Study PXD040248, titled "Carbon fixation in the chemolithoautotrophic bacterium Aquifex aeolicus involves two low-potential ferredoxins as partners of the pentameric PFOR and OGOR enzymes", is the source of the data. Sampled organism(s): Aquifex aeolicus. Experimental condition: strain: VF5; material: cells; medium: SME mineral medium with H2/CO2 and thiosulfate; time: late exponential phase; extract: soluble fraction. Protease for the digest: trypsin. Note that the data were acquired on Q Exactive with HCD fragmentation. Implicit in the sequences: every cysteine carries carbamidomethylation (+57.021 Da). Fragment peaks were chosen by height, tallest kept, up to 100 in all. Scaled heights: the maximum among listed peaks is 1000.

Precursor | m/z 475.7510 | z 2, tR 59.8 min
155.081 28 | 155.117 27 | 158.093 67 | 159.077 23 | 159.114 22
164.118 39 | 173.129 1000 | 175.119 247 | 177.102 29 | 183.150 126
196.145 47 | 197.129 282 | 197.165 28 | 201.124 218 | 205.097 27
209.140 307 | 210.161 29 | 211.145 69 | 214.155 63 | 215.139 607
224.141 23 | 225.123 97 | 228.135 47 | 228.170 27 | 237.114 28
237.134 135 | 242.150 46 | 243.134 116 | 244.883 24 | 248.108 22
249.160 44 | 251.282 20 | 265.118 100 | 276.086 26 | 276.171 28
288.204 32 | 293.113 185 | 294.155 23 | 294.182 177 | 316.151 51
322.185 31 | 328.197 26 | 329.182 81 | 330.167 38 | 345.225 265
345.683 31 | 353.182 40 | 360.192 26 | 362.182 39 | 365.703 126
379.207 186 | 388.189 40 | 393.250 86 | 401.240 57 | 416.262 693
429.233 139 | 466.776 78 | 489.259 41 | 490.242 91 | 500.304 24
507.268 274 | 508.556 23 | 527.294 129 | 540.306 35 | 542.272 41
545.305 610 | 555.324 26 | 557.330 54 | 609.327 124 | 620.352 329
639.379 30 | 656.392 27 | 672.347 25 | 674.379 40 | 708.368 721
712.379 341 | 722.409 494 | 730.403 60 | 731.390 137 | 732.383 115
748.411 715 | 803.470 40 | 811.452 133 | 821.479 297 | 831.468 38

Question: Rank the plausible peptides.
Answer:
1. ELYEAGLR - 99%

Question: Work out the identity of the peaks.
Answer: 175.119 [y1], 288.204 [y2], 345.225 [y3], 416.262 [y4], 545.305 [y5], 708.368 [y6], 243.134 [b2], 158.093 [y1-NH3], 328.197 [y3-NH3], 527.294 [y5-H2O], 345.683 [y6-H2O²⁺], 225.123 [b2-H2O], 388.189 [b3-H2O], 215.139 [a2], 242.150 [int(AGL)]
Probable co-eluting peptide: TVQIQGFR [z=2] - 201.124 [b2], 329.182 [b3], 379.207 [y3], 507.268 [y4], 620.352 [y5], 748.411 [y6]